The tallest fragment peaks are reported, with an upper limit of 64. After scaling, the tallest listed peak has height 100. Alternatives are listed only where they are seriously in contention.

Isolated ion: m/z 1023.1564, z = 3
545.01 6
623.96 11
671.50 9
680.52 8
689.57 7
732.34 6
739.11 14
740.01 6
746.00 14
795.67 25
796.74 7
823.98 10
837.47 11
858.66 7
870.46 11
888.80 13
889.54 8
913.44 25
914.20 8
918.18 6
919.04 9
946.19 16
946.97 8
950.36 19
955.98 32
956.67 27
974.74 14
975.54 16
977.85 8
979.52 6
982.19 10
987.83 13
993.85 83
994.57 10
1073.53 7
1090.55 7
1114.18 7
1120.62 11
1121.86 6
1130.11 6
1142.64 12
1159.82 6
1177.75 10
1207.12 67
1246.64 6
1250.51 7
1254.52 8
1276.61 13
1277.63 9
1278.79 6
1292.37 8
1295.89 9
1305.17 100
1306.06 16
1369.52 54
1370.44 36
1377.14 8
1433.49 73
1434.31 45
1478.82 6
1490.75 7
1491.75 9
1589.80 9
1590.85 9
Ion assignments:
| m/z | ion |
|---|---|
| 1120.62 | y10+ |
| 1177.75 | y11+ |
| 1292.37 | y12+ |
| 1478.82 | y14+ |
| 1254.52 | y23++ |
| 1246.64 | b11+ |
| 623.96 | b11++ |
| 680.52 | b12++ |
| 1490.75 | b13+ |
| 746.00 | b13++ |
| 1589.80 | b14+ |
| 795.67 | b14++ |
| 823.98 | b15++ |
| 888.80 | b16++ |
| 974.74 | b18++ |
| 1073.53 | b20++ |
| 870.46 | b24+++ |
| 1369.52 | b25++ |
| 913.44 | b25+++ |
| 1433.49 | b26++ |
| 955.98 | b26+++ |
| 993.85 | b27+++ |
| 889.54 | b8-H2O+ |
| 1295.89 | b24-H2O++ |
| 946.19 | b17++ or y18-H2O++ |
| 1590.85 | b14+ iso1 |
Interpretation: LPVSYIFSHDSLMVGEDGPTHEPVEQLA (90%)
Elemental formula: C137H207N33O45S
Calculated mass: 3066.4645 Da
Precursor mass error: -5.6 ppm
Intensity explained: 46%
Cleavages seen: 14 of 27
Residues the ladder does not order: L1-Y5, I6-S11, P19-T20, H21-V24

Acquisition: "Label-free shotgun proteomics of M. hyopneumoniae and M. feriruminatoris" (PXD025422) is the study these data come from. The study's record names Mesomycoplasma hyopneumoniae 232 and Mycoplasma feriruminatoris. Conditions of this sample: strain: 232; material: cells; medium: Hayflick medium without glucose with 0.5% sodium pyruvate; time: 48 h growth. The protease here was trypsin. The spectra come from LTQ Orbitrap Velos, and fragmentation was by CID. Fragment m/z values are accurate only to about 0.5.